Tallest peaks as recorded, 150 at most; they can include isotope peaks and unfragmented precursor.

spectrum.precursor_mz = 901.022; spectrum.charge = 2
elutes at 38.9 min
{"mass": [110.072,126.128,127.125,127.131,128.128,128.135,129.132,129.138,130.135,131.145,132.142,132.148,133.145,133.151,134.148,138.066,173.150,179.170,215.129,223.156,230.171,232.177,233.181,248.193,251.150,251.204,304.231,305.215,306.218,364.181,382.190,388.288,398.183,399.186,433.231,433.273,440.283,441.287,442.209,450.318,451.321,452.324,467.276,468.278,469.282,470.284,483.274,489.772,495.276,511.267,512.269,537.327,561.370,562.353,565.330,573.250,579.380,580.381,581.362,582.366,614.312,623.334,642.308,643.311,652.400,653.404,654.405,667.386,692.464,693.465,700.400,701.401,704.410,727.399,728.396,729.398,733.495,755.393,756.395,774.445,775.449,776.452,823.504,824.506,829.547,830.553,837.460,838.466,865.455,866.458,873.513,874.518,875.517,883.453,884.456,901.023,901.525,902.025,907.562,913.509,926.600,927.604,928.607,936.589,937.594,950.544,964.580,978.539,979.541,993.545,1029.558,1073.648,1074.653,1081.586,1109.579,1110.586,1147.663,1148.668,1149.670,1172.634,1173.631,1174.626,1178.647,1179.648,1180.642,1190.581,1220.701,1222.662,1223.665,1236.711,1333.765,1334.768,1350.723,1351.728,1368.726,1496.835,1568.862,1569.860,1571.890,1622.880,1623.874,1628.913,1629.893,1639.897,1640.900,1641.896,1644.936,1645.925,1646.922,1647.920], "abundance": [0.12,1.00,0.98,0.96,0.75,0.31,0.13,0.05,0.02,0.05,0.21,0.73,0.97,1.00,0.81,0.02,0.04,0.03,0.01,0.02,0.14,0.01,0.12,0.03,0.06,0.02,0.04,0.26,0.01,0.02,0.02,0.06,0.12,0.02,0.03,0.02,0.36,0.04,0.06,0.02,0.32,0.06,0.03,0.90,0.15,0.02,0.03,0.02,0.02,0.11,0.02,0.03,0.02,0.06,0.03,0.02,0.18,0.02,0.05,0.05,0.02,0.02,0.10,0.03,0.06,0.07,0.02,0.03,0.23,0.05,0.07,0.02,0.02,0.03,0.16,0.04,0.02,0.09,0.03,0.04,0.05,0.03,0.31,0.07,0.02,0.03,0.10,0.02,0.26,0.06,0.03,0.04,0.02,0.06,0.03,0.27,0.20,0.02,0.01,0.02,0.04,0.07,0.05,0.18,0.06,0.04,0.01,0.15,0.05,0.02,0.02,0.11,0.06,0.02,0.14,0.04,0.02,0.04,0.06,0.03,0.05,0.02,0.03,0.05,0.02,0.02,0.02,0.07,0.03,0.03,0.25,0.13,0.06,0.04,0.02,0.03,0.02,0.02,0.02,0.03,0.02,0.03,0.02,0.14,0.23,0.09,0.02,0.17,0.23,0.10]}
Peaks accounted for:
133.151 reporter
126.128 reporter
127.125 reporter
133.145 reporter
127.131 reporter
468.278 b1
134.148 reporter
128.128 reporter
132.148 reporter
440.283 a1
451.321 y1
128.135 reporter
823.504 y4
901.023 prec^2+
865.455 b4
305.215 intact tag
1333.765 y8
692.464 y3
132.142 reporter
901.525 prec^2+ M+1
936.589 y5
579.380 y2
728.396 b3
978.539 b5
469.282 b1 M+1
1109.579 b6
1334.768 y8 M+1
129.132 reporter
398.183 int. PYH
110.072 immonium H
1073.648 y6
511.267 int. PYHL
642.308 int. PYHLM
837.460 a4
755.393 int. PYHLML
1222.662 b7
700.400 a3
824.506 y4 M+1
866.458 b4 M+1
1350.723 b8
452.324 y1 M+1
1074.653 y6 M+1
251.150 int. HL
937.594 y5 M+1
562.353 y2-NH3
129.138 reporter
131.145 reporter
693.465 y3 M+1
979.541 b5 M+1
950.544 a5
1110.586 b6 M+1
441.287 a1 M+1
729.398 b3 M+1
1351.728 b8 M+1
667.386 y8^2+
1223.665 b7 M+1
643.311 int. PYHLM M+1
433.231 b4^2+
565.330 b2
756.395 int. PYHLML M+1
537.327 y6^2+
1236.711 y7
838.466 a4 M+1
1081.586 a6
561.370 y2-H2O
382.190 int. HLM
489.772 b5^2+
580.381 y2 M+1
512.269 int. PYHL M+1
701.401 a3 M+1
223.156 int. HL-CO
495.276 int. HLML
399.186 int. PYH M+1
902.025 prec^2+ M+2
130.135 reporter
470.284 b1 M+2
306.218 intact tag M+1
Proposed peptide: [TMTpro]-YPYHLMLQK[TMTpro]
Chance of being right: 99%
Cleavages seen: 8 of 8
Organism: Homo sapiens
Residues the ladder does not order: none

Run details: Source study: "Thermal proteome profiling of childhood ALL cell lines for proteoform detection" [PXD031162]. Sampled organism(s): Homo sapiens. Sample details: material: cells; health: childhood B cell precursor acute lymphoblastic leukemia; extract: soluble protein after heat treatment; fraction: 56. Digestion was done with trypsin. Instrument = Q Exactive HF; fragmentation = HCD.